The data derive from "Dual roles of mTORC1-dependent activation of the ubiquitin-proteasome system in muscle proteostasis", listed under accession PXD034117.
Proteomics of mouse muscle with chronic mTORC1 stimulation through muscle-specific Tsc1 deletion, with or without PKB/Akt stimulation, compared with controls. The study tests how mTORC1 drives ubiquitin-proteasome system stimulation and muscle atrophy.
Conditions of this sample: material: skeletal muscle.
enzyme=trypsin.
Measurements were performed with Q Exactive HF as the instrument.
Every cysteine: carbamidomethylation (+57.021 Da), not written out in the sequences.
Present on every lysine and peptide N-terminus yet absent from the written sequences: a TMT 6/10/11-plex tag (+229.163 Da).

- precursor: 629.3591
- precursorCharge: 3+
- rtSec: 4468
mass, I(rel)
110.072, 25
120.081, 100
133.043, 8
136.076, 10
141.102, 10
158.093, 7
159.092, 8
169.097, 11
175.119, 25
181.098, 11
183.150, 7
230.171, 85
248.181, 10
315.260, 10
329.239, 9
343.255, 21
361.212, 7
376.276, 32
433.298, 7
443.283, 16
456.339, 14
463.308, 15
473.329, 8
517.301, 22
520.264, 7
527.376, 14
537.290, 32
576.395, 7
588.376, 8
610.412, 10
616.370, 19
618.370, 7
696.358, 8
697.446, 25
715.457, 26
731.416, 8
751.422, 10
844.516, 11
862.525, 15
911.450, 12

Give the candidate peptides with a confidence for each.
ILATSFICTLPAGHR
Match confidence: secure
Other possibilities: none close

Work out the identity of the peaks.
m/z 110.072: imm H
m/z 120.081: imm F
m/z 133.043: imm C(cam)
m/z 141.102: internal PA-CO
m/z 158.093: y1-NH3
m/z 169.097: internal PA
m/z 175.119: y1
m/z 230.171: whole tag
m/z 315.260: a1
m/z 343.255: b1
m/z 456.339: b2
m/z 520.264: y5-NH3
m/z 527.376: b3
m/z 537.290: y5
m/z 610.412: b4-H2O
m/z 697.446: b5-H2O
m/z 715.457: b5
m/z 751.422: y7
m/z 844.516: b6-H2O
m/z 862.525: b6
m/z 911.450: y8

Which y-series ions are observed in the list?
y1, y5, y7 and y8.

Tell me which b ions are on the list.
b1, b2, b3, b5 and b6.

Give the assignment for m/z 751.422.
Peak at m/z 751.422, assigned y7: the last 7 residues (TLPAGHR), charge 1+.

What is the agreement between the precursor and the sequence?
Error +5.7 ppm vs. calculated m/z 629.3555.